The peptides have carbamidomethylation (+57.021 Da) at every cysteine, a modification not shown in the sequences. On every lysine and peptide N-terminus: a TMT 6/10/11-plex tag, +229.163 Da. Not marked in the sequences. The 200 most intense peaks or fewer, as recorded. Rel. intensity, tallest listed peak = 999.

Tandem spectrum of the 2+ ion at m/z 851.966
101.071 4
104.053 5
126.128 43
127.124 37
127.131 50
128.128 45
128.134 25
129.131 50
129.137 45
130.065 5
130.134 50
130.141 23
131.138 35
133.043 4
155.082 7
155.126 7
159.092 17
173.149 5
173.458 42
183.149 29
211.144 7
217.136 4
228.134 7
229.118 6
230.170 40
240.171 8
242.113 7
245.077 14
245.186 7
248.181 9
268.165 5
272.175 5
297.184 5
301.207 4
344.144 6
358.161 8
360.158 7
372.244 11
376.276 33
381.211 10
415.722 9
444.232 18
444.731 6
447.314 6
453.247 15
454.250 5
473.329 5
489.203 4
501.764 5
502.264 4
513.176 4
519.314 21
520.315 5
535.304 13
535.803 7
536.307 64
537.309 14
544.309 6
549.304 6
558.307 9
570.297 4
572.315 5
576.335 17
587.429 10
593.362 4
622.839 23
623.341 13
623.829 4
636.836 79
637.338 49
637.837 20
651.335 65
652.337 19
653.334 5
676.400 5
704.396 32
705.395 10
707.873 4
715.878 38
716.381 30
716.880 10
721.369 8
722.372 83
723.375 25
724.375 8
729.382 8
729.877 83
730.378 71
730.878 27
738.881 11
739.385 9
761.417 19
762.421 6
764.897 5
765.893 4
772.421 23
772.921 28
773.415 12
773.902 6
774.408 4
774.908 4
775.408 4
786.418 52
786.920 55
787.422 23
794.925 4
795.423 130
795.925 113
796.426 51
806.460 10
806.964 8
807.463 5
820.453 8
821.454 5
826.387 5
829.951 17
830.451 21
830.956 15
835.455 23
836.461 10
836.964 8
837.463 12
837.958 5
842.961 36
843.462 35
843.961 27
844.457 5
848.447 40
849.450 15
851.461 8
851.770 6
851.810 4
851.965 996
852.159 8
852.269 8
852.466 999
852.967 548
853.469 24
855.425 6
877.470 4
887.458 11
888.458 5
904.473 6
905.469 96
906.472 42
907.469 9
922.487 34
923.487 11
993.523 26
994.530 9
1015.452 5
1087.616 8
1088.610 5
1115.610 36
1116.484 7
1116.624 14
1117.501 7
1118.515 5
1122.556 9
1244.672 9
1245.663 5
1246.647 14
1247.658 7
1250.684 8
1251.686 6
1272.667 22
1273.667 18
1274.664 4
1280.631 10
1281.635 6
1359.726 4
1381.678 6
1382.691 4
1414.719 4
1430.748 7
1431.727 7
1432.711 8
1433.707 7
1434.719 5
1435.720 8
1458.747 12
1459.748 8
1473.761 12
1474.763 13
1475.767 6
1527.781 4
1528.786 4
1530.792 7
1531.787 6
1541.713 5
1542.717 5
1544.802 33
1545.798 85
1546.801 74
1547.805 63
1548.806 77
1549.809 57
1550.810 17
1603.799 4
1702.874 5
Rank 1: KTCSVSEWII with a sodium ion in place of a proton (+21.982 Da) (unlocalised)
Reliability: very likely, 90%
Organism: Homo sapiens
Ions assigned: 126.128 (tag reporter); 127.124 (tag reporter); 127.131 (tag reporter); 128.128 (tag reporter); 128.134 (tag reporter); 129.131 (tag reporter); 129.137 (tag reporter); 130.134 (tag reporter); 130.141 (tag reporter); 131.138 (tag reporter); 133.043 (imm. C(cam)); 159.092 (imm. W); 230.170 (tag ion); 245.186 (y2); 587.429 (b1); 636.836 (b7++); 637.338 (b7++ isotope); 637.837 (b7++ 2nd isotope); 721.369 (b8-NH3++); 729.877 (b8++); 730.378 (b8++ isotope); 730.878 (b8++ 2nd isotope); 786.418 (b9++); 786.920 (b9++ isotope); 787.422 (b9++ 2nd isotope); 842.961 (precursor-H2O++); 843.462 (precursor-H2O++ isotope); 843.961 (precursor-H2O++ 2nd isotope); 844.457 (precursor-H2O++ 3rd isotope); 851.965 (precursor++); 852.466 (precursor++ isotope); 852.967 (precursor++ 2nd isotope); 853.469 (precursor++ 3rd isotope); 855.425 (y7); 1015.452 (y8); 1244.672 (a7); 1272.667 (b7); 1273.667 (b7 isotope); 1274.664 (b7 2nd isotope); 1430.748 (a8); 1458.747 (b8); 1459.748 (b8 isotope)

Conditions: Source organism: Homo sapiens. Experimental condition: material: sperm from semen; clinical group: normal. The digest was prepared with trypsin. Measured on Orbitrap Fusion (HCD).